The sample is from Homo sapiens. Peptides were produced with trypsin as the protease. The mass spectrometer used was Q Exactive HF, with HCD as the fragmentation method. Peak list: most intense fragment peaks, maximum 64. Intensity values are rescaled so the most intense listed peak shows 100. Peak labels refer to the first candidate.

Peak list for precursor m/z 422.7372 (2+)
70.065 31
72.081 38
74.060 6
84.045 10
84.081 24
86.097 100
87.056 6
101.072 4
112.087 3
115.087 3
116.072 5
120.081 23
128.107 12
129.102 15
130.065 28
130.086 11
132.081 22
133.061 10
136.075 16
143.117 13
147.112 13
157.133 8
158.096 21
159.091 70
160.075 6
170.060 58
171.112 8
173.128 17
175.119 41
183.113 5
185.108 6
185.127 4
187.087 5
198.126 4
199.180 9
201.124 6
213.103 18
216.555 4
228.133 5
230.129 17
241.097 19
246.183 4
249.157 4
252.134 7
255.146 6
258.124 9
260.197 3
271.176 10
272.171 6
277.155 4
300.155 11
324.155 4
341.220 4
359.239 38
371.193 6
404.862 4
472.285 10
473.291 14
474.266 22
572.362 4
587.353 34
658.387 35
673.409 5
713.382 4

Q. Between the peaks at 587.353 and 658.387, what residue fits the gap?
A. The peaks are 71.034 apart, matching alanine (A) with residue mass 71.037.

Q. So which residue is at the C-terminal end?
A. Arginine [R].

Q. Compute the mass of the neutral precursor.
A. Using (m/z − 1.00728) × 2, the mass is 843.460 Da.

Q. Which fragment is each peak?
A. imm(L/I) (86.097); imm(R-NH3) (112.087); imm(W) (159.091); y1 (175.119); a2 (230.129); b2 (258.124); y2-NH3 (271.176); int(ALD) (300.155); y3 (359.239); int(ALDA) (371.193); y4 (474.266); y5 (587.353); y6 (658.387)

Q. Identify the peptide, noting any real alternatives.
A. WALDALR
Confidence: almost certain